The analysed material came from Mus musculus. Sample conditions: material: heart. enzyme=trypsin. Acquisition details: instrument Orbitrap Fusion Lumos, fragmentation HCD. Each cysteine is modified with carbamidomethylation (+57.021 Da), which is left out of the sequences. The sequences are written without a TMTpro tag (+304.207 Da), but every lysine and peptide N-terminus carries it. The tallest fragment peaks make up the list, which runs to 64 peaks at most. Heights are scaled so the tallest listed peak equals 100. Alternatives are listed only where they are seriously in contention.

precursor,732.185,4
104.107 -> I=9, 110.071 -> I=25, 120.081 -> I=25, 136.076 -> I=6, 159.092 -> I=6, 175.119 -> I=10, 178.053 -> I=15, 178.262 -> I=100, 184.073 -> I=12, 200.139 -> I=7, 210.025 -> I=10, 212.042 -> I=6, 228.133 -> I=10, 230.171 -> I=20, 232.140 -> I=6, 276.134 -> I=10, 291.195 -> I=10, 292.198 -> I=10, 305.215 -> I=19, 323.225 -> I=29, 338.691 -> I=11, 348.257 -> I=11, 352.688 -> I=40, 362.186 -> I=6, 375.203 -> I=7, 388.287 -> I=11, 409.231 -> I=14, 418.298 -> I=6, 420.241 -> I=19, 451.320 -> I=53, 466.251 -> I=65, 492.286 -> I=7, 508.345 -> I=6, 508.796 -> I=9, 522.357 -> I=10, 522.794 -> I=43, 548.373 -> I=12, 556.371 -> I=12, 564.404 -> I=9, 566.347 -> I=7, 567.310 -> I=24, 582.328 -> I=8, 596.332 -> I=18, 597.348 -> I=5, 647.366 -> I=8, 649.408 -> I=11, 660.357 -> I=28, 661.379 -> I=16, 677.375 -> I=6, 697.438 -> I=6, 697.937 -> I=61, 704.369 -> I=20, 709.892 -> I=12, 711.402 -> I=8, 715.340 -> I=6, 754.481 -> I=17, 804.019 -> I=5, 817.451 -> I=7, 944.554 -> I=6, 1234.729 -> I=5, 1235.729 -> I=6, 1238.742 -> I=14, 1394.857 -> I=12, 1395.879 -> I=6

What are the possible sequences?
DFHINLFQVLPWLKDK 0.99

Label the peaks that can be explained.
y_1 at 451.320; y_2 at 566.347; y_4^2+ at 556.371; y_5^2+ at 649.408; y_6 at 1394.857; y_6^2+ at 697.937; y_7^2+ at 754.481; y_8^2+ at 804.019; b_1 at 420.241; b_2 at 567.310; b_3 at 704.369; b_3^2+ at 352.688; b_4 at 817.451; b_4^2+ at 409.231; b_5^2+ at 466.251; b_6^2+ at 522.794; b_7^2+ at 596.332; b_8^2+ at 660.357; b_9^2+ at 709.892; internal IN-CO at 200.139; internal IN at 228.133; internal FQ at 276.134; internal NLF at 375.203; internal PWLKD at 944.554; immonium H at 110.071; immonium F at 120.081; immonium W at 159.092; whole tag at 305.215

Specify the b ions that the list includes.
b1, b2, b3, b4, b5, b6, b7, b8 and b9.

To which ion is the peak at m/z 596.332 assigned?
m/z: 596.332 | Ion: b_7^2+ | Description: the first 7 residues (DFHINLF), charge 2+

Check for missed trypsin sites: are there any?
1 skipped, after K14.

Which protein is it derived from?
Complement factor B (Cfb, P04186), residues 737 to 752; number of other genes with the same peptide: 1.